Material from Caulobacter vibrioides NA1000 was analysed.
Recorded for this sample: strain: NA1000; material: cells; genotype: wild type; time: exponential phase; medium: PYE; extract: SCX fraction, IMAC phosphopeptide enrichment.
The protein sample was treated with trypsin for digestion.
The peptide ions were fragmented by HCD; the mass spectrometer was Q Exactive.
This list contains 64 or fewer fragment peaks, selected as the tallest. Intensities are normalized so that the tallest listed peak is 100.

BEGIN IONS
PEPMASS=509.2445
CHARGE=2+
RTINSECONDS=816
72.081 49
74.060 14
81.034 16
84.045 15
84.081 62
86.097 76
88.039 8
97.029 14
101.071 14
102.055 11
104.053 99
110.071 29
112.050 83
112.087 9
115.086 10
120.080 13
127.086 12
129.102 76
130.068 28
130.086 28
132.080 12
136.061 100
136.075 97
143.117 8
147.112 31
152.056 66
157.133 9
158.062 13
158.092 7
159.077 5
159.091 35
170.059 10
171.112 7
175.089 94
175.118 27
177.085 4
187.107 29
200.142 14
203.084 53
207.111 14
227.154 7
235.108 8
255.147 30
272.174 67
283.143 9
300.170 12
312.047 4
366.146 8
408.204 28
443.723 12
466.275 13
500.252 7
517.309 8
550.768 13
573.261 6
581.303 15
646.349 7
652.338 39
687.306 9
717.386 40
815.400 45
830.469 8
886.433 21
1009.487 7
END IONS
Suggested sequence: MAYADRYK
Posterior probability: 99%
Mods: none | Monoisotopic mass: 1016.4750 Da | Cleavages seen: 6 of 7 | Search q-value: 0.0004 | Neutral mass: 1016.474 Da
Peak identities: 84.081 imm K-17; 88.039 imm D; 104.053 imm M; 112.087 imm R-17; 129.102 y1-18; 130.086 y1-17; 136.075 imm Y; 147.112 y1; 175.089 a2; 203.084 b2; 366.146 b3; 408.204 y6(2+); 443.723 y7(2+); 466.275 y3; 581.303 y4; 652.338 y5; 815.400 y6; 886.433 y7